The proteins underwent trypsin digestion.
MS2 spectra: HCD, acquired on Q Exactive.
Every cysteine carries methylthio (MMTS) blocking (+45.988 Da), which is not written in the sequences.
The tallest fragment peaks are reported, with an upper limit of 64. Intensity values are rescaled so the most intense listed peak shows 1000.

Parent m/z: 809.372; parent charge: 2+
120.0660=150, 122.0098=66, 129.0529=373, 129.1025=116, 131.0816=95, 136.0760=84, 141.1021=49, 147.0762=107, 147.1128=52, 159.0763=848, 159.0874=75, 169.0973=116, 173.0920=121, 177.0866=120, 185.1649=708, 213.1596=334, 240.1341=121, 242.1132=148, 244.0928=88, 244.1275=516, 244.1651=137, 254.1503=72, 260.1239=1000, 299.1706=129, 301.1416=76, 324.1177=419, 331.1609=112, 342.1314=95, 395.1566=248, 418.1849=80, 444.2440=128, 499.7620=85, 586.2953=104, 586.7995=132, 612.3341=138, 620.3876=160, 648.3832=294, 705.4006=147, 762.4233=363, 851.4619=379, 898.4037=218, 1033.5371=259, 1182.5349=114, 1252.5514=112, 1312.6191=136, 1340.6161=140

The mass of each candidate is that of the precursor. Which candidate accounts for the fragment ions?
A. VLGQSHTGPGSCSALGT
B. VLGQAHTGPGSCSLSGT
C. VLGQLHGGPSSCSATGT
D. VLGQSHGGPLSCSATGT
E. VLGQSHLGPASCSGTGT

C. Matched fragment ions of the b and y series: 3 for A, 3 for B, 9 for C, 6 for D and 4 for E.

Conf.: 99%
Fragment assignments: {"120.07": "y1", "177.09": "y2", "213.16": "b2", "648.38": "b6", "705.40": "b7", "762.42": "b8", "1033.54": "b11", "1182.53": "b12", "1340.62": "b14", "159.08": "y2-H2O", "260.12": "y3-H2O", "331.16": "y4-H2O", "418.18": "y5-H2O", "1252.55": "b13-NH3", "185.16": "a2", "620.39": "a6", "1312.62": "a14", "173.09": "int. AT", "242.11": "int. GPS", "299.17": "int. LGQ"}